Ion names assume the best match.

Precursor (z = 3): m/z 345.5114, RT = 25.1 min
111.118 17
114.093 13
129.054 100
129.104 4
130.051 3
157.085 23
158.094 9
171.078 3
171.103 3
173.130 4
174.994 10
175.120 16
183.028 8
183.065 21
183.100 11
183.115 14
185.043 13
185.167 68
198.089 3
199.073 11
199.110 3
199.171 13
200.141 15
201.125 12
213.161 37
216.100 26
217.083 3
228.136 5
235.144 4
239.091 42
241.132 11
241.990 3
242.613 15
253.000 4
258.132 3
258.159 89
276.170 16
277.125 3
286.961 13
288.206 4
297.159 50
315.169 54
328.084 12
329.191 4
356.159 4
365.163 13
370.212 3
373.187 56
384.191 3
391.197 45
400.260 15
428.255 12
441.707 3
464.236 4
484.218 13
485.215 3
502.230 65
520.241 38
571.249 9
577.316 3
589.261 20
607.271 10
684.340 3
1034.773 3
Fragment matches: 175.120: y1+ +R, 276.170: y2+ +T, 391.197: y3+ +D, 520.241: y4+ +E, 607.271: y5+ +S, 201.125: b2+ +VT, 315.169: b3+ +N, 428.255: b4+ +L, 158.094: y1-NH3+, 258.159: y2-H2O+, 373.187: y3-H2O+, 502.230: y4-H2O+, 589.261: y5-H2O+, 183.115: b2-H2O+, 297.159: b3-H2O+, 173.130: a2+, 400.260: a4+, 198.089: TN-H2O internal, 199.073: SE-H2O internal, 200.141: NL-CO internal, 216.100: TN internal, 217.083: SE internal, 228.136: NL internal
What it could be:
  VTNLSEDTR [0.99]
Modifications: none | Bond coverage: 7 of 8 | Protein match: Eukaryotic translation initiation factor 3 subunit G (EIF3G, O75821) | Order not shown by the fragments: V1-T2

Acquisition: Sample organism: Homo sapiens. Peptides were generated by digestion with trypsin. Acquired with HCD fragmentation.